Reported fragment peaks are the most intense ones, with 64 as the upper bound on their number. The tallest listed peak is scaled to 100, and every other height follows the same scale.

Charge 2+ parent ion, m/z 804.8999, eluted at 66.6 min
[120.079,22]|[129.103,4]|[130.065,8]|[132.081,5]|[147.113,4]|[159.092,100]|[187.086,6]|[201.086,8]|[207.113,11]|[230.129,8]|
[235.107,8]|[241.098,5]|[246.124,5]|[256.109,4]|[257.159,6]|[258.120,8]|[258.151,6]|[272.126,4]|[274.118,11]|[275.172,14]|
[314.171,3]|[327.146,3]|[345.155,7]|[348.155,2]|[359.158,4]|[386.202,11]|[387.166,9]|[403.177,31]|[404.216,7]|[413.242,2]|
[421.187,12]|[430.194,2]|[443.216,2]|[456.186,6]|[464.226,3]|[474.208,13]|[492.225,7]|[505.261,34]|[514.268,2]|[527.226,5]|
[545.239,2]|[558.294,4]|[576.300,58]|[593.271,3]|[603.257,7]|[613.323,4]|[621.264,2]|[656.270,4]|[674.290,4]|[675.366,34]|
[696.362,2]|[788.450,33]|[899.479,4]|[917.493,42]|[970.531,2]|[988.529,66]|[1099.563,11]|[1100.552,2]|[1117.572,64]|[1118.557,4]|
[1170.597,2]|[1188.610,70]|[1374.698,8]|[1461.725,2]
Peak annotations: 120.079 is Imm-F, 129.103 is y1-H2O, 147.113 is y1, 159.092 is Imm-W, 201.086 is AE internal, 207.113 is a2, 235.107 is b2, 246.124 is SW-CO internal, 256.109 is SW-H2O internal, 257.159 is y2-H2O, 272.126 is AEA internal, 274.118 is SW internal, 275.172 is y2, 314.171 is AEL internal, 327.146 is SWA-H2O internal, 345.155 is SWA internal, 359.158 is TEQ internal, 386.202 is y3-H2O, 387.166 is WAE internal, 403.177 is b3-H2O, 404.216 is y3, 413.242 is AELV internal, 421.187 is b3, 430.194 is ATEQ internal, 443.216 is EAEL internal, 464.226 is a4, 474.208 is b4-H2O, 492.225 is b4, 505.261 is y4, 558.294 is y5-H2O, 576.300 is y5, 593.271 is a5, 603.257 is b5-H2O, 621.264 is b5, 674.290 is b6-H2O, 675.366 is y6, 788.450 is y7, 899.479 is y8-H2O, 917.493 is y8, 988.529 is y9, 1099.563 is y10-H2O, 1100.552 is y10-NH3, 1117.572 is y10, 1170.597 is y11-H2O, 1188.610 is y11, 1374.698 is y12, 1461.725 is y13
Best match: FSWAEAELVATEQK, probability 0.99
Modifications: none; Theoretical neutral mass: 1607.7831 Da; Error: +1.3 ppm; Share of listed intensity explained: 90%; Protein: Uncharacterized protein (SMACR_06385, A0A8S8ZIQ0); Organism: Sordaria macrospora; Measured neutral mass: 1607.785 Da

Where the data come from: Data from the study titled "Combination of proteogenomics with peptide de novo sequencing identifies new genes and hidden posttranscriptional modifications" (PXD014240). Species of origin: Sordaria macrospora. Recorded for this sample: strain: R19027 (wild type); genotype: wild type; genome: PRJNA391581; material: mycelium; time: 7 days; medium: BMM liquid medium; method: trypsin digestion, pH 8. Proteolytic enzyme: trypsin.